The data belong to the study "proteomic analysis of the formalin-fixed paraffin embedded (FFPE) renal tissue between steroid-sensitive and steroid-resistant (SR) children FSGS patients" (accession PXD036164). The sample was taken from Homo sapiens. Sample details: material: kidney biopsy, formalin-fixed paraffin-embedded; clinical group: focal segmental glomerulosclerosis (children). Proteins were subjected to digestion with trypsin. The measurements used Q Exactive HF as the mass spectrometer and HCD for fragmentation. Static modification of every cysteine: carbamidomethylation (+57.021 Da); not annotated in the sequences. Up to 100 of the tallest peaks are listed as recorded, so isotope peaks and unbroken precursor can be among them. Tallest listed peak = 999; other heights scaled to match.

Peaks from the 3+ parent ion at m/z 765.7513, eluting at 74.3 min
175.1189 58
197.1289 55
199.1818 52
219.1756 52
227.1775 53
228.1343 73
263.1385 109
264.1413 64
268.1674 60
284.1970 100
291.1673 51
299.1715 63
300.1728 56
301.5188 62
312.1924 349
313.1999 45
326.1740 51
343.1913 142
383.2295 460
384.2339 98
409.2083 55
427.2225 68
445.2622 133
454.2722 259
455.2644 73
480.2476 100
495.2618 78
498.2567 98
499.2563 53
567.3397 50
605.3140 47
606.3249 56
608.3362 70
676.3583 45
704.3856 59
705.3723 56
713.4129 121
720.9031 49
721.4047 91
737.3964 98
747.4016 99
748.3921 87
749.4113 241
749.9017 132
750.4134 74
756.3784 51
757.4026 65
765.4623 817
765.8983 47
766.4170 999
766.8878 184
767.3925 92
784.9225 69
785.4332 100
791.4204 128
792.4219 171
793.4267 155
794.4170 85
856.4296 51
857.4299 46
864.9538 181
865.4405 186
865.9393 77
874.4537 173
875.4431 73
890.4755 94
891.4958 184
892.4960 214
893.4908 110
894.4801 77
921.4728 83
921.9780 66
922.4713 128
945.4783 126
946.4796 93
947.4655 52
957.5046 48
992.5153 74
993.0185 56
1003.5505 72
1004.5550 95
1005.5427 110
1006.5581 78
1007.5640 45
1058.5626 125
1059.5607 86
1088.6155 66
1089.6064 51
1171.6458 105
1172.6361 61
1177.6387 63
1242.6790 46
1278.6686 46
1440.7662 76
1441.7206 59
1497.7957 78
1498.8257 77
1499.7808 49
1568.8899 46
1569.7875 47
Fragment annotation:
y3 291.1673
y5 495.2618
y6 608.3362
y7 737.3964
y8 874.4537
y9 945.4783
y10 1058.5626
y11 1171.6458
y12 1242.6790
y14 1440.7662
y14(2+) 720.9031
y15 1497.7957
y15(2+) 749.4113
y16(2+) 784.9225
y17(2+) 864.9538
y18(2+) 921.4728
y20(2+) 992.5153
b3 312.1924
b4 383.2295
b5 454.2722
b6 567.3397
y8-H2O 856.4296
a3 284.1970
b4 13C 384.2339
y8-H2O 13C 857.4299
y18(2+) 13C 921.9780
y9 13C 946.4796
y20(2+) 13C 993.0185
y10 13C 1059.5607
Proposed sequence: (+27.99)-GLIAAICAGPTALLAHEIGFGSK
Probability correct: 85%
Molecular formula: C103H167N27O30S
Calculated mass: 2294.2093 Da
Precursor error: +9.9 ppm
Explained intensity: 31%
Bond coverage: 16 of 22
Source protein: Parkinson disease protein 7 (PARK7, Q99497)
Taxon: Homo sapiens
Order taken from the database: G1-I3, P10-T11, G19-F20, G21-K23